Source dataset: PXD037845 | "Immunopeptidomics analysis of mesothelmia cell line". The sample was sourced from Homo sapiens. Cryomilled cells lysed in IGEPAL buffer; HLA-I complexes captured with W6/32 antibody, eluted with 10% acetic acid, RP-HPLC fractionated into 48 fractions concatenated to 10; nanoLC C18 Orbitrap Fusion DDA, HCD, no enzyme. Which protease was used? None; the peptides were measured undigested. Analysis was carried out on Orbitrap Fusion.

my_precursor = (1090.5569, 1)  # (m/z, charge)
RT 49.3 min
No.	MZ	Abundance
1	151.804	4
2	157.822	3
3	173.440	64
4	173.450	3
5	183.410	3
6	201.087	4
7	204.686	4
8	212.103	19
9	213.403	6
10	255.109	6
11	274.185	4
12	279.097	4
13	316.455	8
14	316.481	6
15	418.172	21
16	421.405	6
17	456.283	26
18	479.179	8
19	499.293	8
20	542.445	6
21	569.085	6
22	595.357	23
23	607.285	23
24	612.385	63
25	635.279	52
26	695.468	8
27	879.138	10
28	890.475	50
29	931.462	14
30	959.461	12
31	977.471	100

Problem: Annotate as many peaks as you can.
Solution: 201.09: b2; 212.10: int(PN); 279.10: int(YD); 456.28: y4; 479.18: b4; 595.36: y5-17; 607.29: a5; 612.39: y5; 635.28: b5; 890.48: y7; 931.46: a8; 959.46: b8

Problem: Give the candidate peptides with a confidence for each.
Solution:
  AEYDRPNLL (0.99)

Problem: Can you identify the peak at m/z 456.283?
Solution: The ion y4 accounts for m/z 456.283: the last 4 residues (PNLL), charge 1+.

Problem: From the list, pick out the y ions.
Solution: y4, y5 and y7.

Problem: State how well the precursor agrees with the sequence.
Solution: Computed m/z 1090.5527, giving +3.8 ppm error.

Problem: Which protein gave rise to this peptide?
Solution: Vacuolar protein sorting-associated protein 41 homolog (VPS41, P49754), residues 621 to 629.